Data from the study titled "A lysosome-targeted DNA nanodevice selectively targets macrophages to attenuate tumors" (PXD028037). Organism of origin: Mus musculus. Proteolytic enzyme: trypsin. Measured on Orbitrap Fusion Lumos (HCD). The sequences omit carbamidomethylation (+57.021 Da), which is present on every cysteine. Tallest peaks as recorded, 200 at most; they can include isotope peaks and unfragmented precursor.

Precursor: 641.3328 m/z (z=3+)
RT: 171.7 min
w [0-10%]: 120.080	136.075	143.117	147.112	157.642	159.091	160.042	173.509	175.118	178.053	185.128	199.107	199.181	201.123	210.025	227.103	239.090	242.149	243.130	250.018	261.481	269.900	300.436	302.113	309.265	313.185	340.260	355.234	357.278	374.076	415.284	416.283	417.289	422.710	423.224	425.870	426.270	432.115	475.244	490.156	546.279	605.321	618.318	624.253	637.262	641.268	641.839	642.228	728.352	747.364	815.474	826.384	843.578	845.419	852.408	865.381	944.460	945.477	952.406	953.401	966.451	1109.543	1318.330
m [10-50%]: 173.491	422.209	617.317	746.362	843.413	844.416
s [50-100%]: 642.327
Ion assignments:
- y1, 175.12
- y3, 475.24
- y4, 546.28
- y5, 617.32
- y6, 746.36
- y7, 843.41
- y7(2+), 422.21
- y8, 944.46
- b3, 242.15
- b4, 355.23
- b5, 426.27
- b8, 815.47
- y6-18, 728.35
- y7-17, 826.38
- int LA, 185.13
- int TP, 199.11
- int PE, 227.10
- immonium F, 120.08
- immonium Y, 136.08
- immonium W, 159.09
- y7(2+)+i, 422.71
- y5+i, 618.32
- y6+i, 747.36
- y7+i, 844.42
- y7+2i, 845.42
Suggested sequence: AGLLALEFYTPEAANWR
Reliability: 99%
Runners-up: none in contention
Chemical formula: C90H132N22O25; Calculated monoisotopic mass: 1920.9734 Da; Error: +1.6 ppm; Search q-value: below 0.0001; Protein: Dipeptidyl peptidase 3 (Dpp3, Q99KK7); Residues: 549-565; Measured neutral mass: 1920.977 Da; Residues the ladder does not order: A1-L3, L6-F8, N15-W16